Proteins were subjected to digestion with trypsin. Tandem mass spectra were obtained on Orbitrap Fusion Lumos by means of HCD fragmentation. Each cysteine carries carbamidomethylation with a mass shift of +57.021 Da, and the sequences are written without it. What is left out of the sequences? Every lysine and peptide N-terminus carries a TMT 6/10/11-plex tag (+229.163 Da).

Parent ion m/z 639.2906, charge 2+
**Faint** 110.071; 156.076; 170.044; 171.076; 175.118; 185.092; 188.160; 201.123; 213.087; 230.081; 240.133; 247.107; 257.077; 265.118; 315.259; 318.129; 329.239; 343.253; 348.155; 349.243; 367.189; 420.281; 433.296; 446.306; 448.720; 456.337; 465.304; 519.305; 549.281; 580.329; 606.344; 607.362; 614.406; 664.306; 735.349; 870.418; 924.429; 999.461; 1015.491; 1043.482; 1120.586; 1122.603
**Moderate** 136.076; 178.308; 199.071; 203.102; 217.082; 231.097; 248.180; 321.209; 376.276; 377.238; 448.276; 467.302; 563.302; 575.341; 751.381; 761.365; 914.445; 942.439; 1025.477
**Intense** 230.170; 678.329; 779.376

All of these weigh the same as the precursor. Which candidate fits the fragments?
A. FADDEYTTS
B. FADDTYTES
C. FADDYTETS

FADDTYTES, choice B. Matched b and y ions: 4 for A, 7 for B and 5 for C.

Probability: 99%
Marked peaks: {"136.076": "immonium Y", "203.102": "int(TE-CO)", "213.087": "int(TE-H2O)", "217.082": "y2-H2O+", "230.170": "whole tag", "231.097": "int(TE)", "247.107": "int(TY-H2O)", "265.118": "int(TY)", "318.129": "y3-H2O+", "349.243": "a1+", "377.238": "b1+", "420.281": "a2+", "448.276": "b2+", "563.302": "b3+", "678.329": "b4+", "751.381": "a5+", "761.365": "b5-H2O+", "779.376": "b5+", "914.445": "a6+", "924.429": "b6-H2O+", "942.439": "b6+", "1015.491": "a7+", "1025.477": "b7-H2O+", "1043.482": "b7+"}